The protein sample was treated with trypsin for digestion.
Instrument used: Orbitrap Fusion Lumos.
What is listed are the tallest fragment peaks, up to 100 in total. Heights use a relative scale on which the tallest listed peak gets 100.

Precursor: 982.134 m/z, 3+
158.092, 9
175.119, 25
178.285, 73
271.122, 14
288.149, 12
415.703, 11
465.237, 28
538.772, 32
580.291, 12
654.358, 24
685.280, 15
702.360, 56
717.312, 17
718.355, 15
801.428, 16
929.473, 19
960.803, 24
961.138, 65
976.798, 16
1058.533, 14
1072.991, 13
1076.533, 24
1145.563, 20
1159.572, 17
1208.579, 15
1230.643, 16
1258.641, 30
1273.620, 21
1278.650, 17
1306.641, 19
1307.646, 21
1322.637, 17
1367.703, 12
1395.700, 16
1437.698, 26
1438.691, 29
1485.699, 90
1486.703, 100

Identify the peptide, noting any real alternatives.
MRHYEIVFM[Oxidation]VHPDQSEQVPGMIER
Confidence: secure, 98%

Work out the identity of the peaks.
1486.703	y13+i
1485.699	y13
961.138	prec-CH4SO³⁺+i
702.360	y6
538.772	b8²⁺
1258.641	b10-CH4SO
465.237	b7²⁺
175.119	y1
960.803	prec-CH4SO³⁺
1076.533	b8
1273.620	y11
1145.563	y10
929.473	b7
717.312	b5
1322.637	b10
1159.572	b9-CH4SO
801.428	y7
1395.700	b11-CH4SO
685.280	internal-PDQSEQ
1058.533	y9
271.122	b2-NH3
288.149	b2
415.703	b6²⁺
158.092	y1-NH3

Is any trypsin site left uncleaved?
The number of missed sites is 1: after R2.